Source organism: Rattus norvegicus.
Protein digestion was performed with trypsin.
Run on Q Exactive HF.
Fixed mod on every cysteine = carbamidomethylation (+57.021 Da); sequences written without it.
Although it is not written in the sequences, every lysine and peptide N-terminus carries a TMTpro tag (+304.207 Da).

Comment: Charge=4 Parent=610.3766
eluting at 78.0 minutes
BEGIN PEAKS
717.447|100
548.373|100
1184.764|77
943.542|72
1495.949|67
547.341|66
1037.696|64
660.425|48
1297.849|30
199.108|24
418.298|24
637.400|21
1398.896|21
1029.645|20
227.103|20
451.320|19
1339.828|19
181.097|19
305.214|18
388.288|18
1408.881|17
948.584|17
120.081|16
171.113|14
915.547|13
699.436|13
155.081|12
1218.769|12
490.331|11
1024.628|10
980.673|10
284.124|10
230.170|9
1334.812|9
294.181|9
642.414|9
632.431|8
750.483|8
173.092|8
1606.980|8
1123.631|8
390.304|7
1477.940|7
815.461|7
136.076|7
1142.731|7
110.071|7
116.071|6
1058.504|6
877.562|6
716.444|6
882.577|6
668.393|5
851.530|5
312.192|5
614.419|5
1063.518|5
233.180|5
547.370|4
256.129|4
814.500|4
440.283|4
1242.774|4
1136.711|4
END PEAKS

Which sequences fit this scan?
IEIGPEPTLFGKPK
Confidence: high, 99%

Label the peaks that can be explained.
120.08 [imm F], 155.08 [GP internal], 171.11 [IG internal], 181.10 [PT-H2O internal], 199.11 [PT internal], 227.10 [PE internal], 284.12 [GPE internal], 294.18 [PTL-H2O internal], 305.21 [cleaved tag], 312.19 [PTL internal], 390.30 [a1], 418.30 [b1], 451.32 [y1], 490.33 [GK internal], 547.34 [b2], 548.37 [y2], 632.43 [a3], 637.40 [FGK internal], 642.41 [b3-H2O], 660.43 [b3], 699.44 [b4-H2O], 717.45 [b4], 750.48 [LFGK internal], 814.50 [b5], 915.55 [a6], 943.54 [b6], 948.58 [PTLFGK internal], 980.67 [y3], 1037.70 [y4], 1123.63 [b8-H2O], 1184.76 [y5], 1297.85 [y6], 1398.90 [y7], 1477.94 [y8-H2O], 1495.95 [y8], 1606.98 [y9-H2O]